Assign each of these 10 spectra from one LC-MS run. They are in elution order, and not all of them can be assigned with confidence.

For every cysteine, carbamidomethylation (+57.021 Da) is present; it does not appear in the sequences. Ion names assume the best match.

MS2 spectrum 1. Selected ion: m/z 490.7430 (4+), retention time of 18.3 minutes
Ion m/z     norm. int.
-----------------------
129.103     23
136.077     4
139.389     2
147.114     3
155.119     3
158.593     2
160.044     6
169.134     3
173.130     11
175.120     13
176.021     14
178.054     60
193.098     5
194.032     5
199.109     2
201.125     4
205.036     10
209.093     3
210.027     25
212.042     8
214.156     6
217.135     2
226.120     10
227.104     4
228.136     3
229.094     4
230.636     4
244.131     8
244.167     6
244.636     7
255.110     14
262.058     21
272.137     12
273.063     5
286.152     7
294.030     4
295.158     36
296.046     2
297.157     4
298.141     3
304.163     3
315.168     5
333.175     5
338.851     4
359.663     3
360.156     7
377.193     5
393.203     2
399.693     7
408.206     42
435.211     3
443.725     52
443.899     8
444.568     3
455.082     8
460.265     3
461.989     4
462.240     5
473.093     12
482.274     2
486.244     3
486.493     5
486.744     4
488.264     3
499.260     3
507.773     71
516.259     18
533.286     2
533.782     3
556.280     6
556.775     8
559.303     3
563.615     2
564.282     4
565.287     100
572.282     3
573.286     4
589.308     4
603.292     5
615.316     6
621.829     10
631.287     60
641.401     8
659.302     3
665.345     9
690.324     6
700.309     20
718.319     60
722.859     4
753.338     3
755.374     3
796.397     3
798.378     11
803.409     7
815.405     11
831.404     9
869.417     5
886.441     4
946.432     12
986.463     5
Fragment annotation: 565.287 = y9^2 | 507.773 = y8^2 | 631.287 = b5 | 718.319 = b6 | 443.725 = y7^2 | 408.206 = y6^2 | 295.158 = y4^2 | 700.309 = b6-H2O | 516.259 = b4 | 255.110 = b2-NH3 | 175.120 = y1 | 946.432 = b8 | 272.137 = b2 | 798.378 = y6-NH3 | 173.130 = internal SI-CO | 815.405 = y6 | 621.829 = y10^2 | 665.345 = y11^2 | 831.404 = b7 | 244.131 = internal DK | 556.775 = y9-NH3^2 | 443.899 = y11^3 | 803.409 = a7 | 286.152 = y2-H2O | 360.156 = internal PFD | 399.693 = y6-NH3^2 | 556.280 = y9-H2O^2 | 690.324 = a6 | 603.292 = a5 | 869.417 = y7-NH3 | 377.193 = y9^3 | 462.240 = y15^4 M+1 | 315.168 = internal DKA | 486.493 = parent-NH3^4 | 564.282 = b10-H2O^2 | 201.125 = internal SI | 573.286 = b10^2 | 722.859 = y12^2 | 589.308 = y4 | 486.744 = parent-NH3^4 M+1 | 227.104 = internal PE | 230.636 = y3^2 | 461.989 = y15^4 | 338.851 = y8^3 | 886.441 = y7 | 359.663 = b6^2 | 499.260 = y8-NH3^2 | 304.163 = y2 | 209.093 = internal PE-H2O | 460.265 = y3 | 435.211 = y7-NH3^2 | 796.397 = y13^2 | 486.244 = parent-H2O^4 | 298.141 = internal APE | 572.282 = y4-NH3 | 488.264 = a4 | 199.109 = internal PE-CO | 563.615 = y14^3
Candidates, best first:
1. DRPFDSIDKAPEERER 99%
Elemental formula: C82H130N26O30

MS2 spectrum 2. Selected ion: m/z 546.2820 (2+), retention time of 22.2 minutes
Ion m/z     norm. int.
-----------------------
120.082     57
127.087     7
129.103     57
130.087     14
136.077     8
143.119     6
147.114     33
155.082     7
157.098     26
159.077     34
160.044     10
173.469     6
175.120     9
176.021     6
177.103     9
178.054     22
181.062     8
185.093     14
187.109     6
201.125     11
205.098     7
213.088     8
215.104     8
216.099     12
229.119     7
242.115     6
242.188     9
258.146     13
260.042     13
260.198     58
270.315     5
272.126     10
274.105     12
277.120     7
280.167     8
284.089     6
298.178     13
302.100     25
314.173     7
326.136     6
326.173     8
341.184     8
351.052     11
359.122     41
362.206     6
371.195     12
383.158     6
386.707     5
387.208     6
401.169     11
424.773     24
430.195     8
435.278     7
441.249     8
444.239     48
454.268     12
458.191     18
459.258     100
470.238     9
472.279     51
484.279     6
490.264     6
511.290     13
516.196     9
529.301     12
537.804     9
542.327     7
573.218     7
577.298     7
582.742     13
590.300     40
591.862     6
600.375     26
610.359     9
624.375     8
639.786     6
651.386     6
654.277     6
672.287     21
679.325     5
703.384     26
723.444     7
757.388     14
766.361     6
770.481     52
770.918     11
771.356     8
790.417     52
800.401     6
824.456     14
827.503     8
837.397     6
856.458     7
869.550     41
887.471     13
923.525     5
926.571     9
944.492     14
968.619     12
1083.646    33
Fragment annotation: 459.258 = y5 | 120.082 = immonium F | 129.103 = y1-H2O | 790.417 = y8 | 444.239 = y9^2 | 590.300 = y6 | 147.114 = y1 | 703.384 = y7 | 130.087 = y1-NH3 | 944.492 = y10 | 298.178 = internal PSL | 887.471 = y9 | 216.099 = internal GGT | 177.103 = a2 | 280.167 = internal PSL-H2O | 441.249 = y5-H2O | 205.098 = b2 | 242.115 = internal GPS | 362.206 = y4 | 386.707 = y8-H2O^2
Candidates, best first:
1. FGPSLMPGGTK 99%
Elemental formula: C49H78N12O14S; Taxon: Kuenenia stuttgartiensis

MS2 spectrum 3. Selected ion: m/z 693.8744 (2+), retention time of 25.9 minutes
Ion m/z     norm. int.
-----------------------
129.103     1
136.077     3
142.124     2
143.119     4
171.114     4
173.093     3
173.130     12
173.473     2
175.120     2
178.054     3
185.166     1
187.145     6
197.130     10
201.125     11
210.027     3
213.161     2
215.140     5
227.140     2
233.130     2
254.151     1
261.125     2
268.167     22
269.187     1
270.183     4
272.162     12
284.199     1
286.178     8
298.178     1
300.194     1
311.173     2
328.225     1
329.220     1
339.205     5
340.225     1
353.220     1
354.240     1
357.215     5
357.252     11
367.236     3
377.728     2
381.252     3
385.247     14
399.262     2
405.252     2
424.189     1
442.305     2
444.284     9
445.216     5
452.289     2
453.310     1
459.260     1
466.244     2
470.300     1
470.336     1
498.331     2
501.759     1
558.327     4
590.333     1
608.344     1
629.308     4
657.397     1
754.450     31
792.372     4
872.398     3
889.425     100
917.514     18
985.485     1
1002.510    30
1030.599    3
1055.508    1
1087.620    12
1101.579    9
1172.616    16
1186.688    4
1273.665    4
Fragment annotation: 889.425 = y7 | 1002.510 = y8 | 268.167 = b3-H2O | 1172.616 = y10 | 385.247 = b4 | 272.162 = internal TAV | 357.252 = a4 | 197.130 = b2-H2O | 1101.579 = y9 | 286.178 = b3 | 187.145 = a2 | 445.216 = y7^2 | 215.140 = b2 | 629.308 = y5 | 143.119 = internal AV-CO | 792.372 = y6 | 171.114 = internal AV | 1273.665 = y11 | 872.398 = y7-NH3 | 136.077 = immonium Y | 381.252 = internal AVLP | 367.236 = b4-H2O | 173.093 = internal TA | 175.120 = y1 | 466.244 = y4 | 261.125 = internal PY | 213.161 = internal VL | 498.331 = b5 | 233.130 = internal PY-CO | 501.759 = y8^2 | 284.199 = internal AVL | 470.336 = a5 | 185.166 = internal VL-CO | 254.151 = internal TAV-H2O | 985.485 = y8-NH3 | 424.189 = internal PYY
Candidates, best first:
1. ITAVLPYYGYAR 99%
Elemental formula: C67H99N15O17; Taxon: Kuenenia stuttgartiensis
Probable second peptide in the scan: SIVGLYPVNPSIK (2+), giving 201.125 = b2 | 300.194 = b3 | 357.215 = b4 | 444.284 = y4 | 470.300 = b5 | 558.327 = y5 | 657.397 = y6 | 754.450 = y7 | 917.514 = y8 | 1030.599 = y9 | 1087.620 = y10 | 1186.688 = y11

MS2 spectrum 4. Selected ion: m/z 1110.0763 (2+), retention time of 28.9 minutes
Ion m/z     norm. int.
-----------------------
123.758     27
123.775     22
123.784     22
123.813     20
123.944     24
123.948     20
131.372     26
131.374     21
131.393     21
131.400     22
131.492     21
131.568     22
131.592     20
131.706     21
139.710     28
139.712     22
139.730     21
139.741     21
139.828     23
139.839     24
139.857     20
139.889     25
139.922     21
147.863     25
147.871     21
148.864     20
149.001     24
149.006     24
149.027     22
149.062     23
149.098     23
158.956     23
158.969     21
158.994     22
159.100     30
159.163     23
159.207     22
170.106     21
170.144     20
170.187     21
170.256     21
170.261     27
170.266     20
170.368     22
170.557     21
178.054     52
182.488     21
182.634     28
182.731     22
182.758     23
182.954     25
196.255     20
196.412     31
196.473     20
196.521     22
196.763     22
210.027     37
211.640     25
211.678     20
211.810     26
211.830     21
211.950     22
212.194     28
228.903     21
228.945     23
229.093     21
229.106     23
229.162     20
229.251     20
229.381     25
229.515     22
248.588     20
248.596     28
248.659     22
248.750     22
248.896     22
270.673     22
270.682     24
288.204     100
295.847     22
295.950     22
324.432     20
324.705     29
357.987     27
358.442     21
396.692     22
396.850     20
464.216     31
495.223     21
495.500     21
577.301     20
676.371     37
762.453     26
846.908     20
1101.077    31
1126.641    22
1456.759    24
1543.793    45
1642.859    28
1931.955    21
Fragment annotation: 288.204 = y2 | 1543.793 = y14 | 676.371 = b6 | 464.216 = b4 | 1101.077 = parent-H2O^2 | 1642.859 = y15 | 762.453 = y6 | 1456.759 = y13 | 1126.641 = y9 | 1931.955 = b18 | 577.301 = b5
Candidates, best first:
1. KGYDIVSGGTDNHLFLVDLR 90%
Elemental formula: C99H155N27O31; Taxon: Kuenenia stuttgartiensis

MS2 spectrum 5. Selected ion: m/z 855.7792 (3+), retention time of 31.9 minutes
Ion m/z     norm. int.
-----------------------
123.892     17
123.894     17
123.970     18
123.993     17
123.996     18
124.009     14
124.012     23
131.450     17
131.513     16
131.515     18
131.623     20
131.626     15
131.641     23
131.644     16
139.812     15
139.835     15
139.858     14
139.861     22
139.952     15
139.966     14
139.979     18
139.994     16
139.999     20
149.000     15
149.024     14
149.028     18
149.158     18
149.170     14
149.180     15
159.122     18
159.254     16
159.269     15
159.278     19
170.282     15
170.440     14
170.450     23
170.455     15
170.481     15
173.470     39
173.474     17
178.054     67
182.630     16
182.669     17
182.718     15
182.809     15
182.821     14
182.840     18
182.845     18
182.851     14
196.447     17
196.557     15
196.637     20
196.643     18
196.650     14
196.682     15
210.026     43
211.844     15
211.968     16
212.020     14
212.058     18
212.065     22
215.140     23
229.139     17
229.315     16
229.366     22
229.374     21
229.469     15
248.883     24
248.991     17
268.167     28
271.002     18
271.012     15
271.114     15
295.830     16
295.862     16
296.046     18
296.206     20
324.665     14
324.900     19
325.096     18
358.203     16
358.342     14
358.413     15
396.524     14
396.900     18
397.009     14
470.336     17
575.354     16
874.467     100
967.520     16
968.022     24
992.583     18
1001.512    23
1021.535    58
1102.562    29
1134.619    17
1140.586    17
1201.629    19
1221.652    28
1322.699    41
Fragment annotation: 874.467 = y8 | 1021.535 = y9 | 1322.699 = y12 | 1221.652 = y11 | 268.167 = b3-H2O | 968.022 = y19^2 M+1 | 1140.586 = y22^2 | 1134.619 = y10 | 575.354 = y5 | 967.520 = y19^2
Candidates, best first:
1. ATITNMGAELGALTSIFPSDAQTKK 90%
Elemental formula: C111H185N29O38S; Taxon: Kuenenia stuttgartiensis

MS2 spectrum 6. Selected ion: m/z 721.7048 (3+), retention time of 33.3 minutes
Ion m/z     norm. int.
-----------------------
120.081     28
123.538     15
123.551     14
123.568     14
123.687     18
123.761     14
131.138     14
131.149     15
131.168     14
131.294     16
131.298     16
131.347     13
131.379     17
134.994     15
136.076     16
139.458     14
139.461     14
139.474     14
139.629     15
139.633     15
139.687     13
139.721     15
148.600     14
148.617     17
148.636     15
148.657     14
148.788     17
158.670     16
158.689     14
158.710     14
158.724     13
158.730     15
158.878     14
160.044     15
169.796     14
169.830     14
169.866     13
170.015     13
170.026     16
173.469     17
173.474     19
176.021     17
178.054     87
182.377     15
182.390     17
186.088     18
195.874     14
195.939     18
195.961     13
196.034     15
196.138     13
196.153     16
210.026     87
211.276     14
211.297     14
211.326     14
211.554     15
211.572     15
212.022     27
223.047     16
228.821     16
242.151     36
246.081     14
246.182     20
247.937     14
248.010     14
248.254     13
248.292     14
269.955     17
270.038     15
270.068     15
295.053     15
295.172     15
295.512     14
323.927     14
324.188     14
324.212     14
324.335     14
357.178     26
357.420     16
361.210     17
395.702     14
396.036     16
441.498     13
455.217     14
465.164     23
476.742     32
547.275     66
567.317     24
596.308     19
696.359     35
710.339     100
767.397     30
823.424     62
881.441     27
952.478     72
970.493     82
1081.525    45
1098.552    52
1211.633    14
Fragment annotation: 710.339 = y6 | 970.493 = y8 | 952.478 = b9 | 547.275 = y5 | 823.424 = y7 | 1098.552 = y9 | 1081.525 = y9-NH3 | 242.151 = b2 | 696.359 = b6 | 476.742 = y8-H2O^2 | 767.397 = b7 | 120.081 = immonium F | 881.441 = b8 | 357.178 = b3 | 567.317 = b5 | 465.164 = internal YGED | 246.182 = y2 | 596.308 = internal PIEANA | 361.210 = y3 | 136.076 = immonium Y | 1211.633 = y10 | 455.217 = internal DPIE
Candidates, best first:
1. IQDPIEANAIQFLYGEDVK 99%
Elemental formula: C98H151N23O32; Taxon: Kuenenia stuttgartiensis

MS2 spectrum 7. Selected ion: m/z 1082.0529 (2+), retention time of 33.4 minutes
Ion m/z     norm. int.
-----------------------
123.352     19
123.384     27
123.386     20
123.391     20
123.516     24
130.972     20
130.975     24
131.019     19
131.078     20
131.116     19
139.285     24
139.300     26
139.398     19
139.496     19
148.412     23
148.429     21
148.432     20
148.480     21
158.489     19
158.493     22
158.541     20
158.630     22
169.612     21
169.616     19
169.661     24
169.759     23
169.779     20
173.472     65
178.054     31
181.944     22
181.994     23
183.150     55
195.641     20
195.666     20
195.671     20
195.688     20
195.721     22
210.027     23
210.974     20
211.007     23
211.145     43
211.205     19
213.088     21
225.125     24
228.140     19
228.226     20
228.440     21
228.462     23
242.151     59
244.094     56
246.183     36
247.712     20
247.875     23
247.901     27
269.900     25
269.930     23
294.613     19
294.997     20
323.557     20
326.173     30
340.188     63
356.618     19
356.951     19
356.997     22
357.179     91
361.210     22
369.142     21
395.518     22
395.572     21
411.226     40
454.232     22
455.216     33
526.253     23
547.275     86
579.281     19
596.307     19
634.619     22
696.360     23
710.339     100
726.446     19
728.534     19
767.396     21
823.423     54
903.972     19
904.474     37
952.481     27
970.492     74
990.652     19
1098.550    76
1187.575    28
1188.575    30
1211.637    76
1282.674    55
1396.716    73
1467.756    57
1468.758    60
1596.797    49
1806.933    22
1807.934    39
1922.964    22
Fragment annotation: 710.339 = y6 | 357.179 = b3 | 547.275 = y5 | 1098.550 = y9 | 1211.637 = y10 | 970.492 = y8 | 1396.716 = y12 | 340.188 = internal PIE | 1468.758 = y13 M+1 | 242.151 = b2 | 1467.756 = y13 | 1282.674 = y11 | 823.423 = y7 | 1596.797 = y14 | 411.226 = internal PIEA | 1807.934 = y16 M+1 | 904.474 = y16^2 M+1 | 246.183 = y2 | 455.216 = internal DPIE | 326.173 = internal DPI | 952.481 = b9 | 225.125 = b2-NH3 | 696.360 = b6 | 361.210 = y3 | 454.232 = b4 | 1806.933 = y16 | 767.396 = b7 | 596.307 = internal PIEANA | 903.972 = y16^2
Candidates, best first:
1. IQDPIEANAIQFLYGEDVK 99%
Elemental formula: C98H151N23O32; Taxon: Kuenenia stuttgartiensis

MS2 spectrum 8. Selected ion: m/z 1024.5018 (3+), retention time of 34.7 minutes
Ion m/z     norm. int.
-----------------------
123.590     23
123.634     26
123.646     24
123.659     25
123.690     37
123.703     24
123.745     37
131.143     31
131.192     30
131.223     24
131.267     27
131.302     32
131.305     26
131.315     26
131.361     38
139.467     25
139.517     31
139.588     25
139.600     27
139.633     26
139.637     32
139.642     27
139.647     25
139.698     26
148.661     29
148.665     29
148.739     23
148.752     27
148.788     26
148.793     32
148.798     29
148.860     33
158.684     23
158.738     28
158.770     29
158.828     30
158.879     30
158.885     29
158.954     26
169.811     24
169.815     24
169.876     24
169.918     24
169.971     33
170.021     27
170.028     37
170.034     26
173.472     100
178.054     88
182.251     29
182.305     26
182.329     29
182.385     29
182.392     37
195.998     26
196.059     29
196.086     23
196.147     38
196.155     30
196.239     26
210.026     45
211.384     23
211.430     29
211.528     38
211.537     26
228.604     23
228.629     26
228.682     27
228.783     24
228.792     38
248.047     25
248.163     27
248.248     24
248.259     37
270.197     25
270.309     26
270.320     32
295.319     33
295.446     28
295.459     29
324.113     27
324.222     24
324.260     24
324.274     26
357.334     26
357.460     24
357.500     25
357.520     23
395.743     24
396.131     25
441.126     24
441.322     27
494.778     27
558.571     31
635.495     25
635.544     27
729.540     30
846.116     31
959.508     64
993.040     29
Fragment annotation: 959.508 = y9
Candidates, best first:
1. EVVEGKYDNLPEQAFYMVGGIEEVVEK 60%
2. QINQPHTVCHNCGYYRGRQVISVER 15%
3. other 25%
The evidence is split between these peptides.

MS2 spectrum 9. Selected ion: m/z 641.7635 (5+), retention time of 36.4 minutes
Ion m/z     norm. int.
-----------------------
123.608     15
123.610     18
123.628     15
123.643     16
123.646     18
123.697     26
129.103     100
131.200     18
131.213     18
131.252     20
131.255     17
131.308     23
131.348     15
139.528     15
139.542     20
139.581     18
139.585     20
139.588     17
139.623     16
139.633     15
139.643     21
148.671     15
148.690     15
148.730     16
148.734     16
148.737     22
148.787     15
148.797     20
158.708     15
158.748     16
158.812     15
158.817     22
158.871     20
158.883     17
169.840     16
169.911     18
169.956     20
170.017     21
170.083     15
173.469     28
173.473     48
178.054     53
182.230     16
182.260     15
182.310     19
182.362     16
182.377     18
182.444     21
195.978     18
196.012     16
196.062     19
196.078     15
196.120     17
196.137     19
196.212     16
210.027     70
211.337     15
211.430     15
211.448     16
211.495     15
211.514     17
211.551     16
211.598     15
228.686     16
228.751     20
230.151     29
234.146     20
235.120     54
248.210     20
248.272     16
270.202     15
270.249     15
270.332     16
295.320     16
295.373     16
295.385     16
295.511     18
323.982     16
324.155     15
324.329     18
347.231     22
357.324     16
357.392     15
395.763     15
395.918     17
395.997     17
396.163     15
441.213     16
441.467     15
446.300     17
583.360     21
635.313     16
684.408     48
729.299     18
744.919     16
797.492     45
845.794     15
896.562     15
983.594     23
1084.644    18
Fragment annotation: 129.103 = y1-H2O | 684.408 = y6 | 797.492 = y7 | 230.151 = b2 | 983.594 = y9 | 347.231 = y3 | 583.360 = y5 | 234.146 = y2 | 1084.644 = y10 | 446.300 = y4 | 896.562 = y8
Candidates, best first:
1. TKPHLNIGTIGHVDHGKTTLTSVITHVLSK 90%
Elemental formula: C142H238N42O42

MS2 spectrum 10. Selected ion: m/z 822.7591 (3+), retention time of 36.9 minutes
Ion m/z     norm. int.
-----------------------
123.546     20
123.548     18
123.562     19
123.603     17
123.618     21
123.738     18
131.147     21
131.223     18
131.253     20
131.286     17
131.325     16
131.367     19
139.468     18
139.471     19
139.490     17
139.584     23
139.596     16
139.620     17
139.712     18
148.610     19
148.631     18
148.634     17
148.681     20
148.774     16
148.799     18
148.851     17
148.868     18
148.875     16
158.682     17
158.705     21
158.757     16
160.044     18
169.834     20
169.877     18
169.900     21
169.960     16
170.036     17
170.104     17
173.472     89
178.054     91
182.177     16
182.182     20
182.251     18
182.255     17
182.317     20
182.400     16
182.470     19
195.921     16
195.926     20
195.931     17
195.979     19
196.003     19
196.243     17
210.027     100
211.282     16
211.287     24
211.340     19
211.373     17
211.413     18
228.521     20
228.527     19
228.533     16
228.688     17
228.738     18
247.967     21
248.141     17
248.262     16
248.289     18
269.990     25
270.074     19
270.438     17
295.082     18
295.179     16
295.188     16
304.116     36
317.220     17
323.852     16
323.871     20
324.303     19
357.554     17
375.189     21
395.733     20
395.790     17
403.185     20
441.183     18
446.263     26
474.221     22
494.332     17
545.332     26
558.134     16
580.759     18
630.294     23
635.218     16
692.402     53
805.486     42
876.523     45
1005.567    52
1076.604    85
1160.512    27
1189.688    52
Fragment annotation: 1076.604 = y10 | 692.402 = y6 | 1005.567 = y9 | 1189.688 = y11 | 876.523 = y8 | 805.486 = y7 | 304.116 = b3 | 1160.512 = b13-H2O | 545.332 = y5 | 446.263 = y4 | 474.221 = b5 | 375.189 = a4 | 403.185 = b4 | 317.220 = y3
Candidates, best first:
1. TSDVAGDGTTTATVLAEAIFVEGLK 99%
Elemental formula: C107H176N26O40

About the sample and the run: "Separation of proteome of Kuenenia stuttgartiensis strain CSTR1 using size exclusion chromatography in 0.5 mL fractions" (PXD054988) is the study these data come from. Taxonomy: Candidatus Kuenenia stuttgartensis. Cell extract of the anammox bacterium Kuenenia stuttgartiensis strain CSTR1 was separated by size exclusion chromatography into 0.5 mL fractions. Each fraction and the crude extract were analysed by shotgun proteomics to map protein elution profiles. Conditions of this sample: run type: fraction series; strain: CSTR1; material: cell extract; extract: size exclusion fraction F18 (0.5 mL); fraction: F18. Enzymatic digestion was performed using trypsin. The peptide ions were fragmented by HCD; the mass spectrometer was Orbitrap Fusion.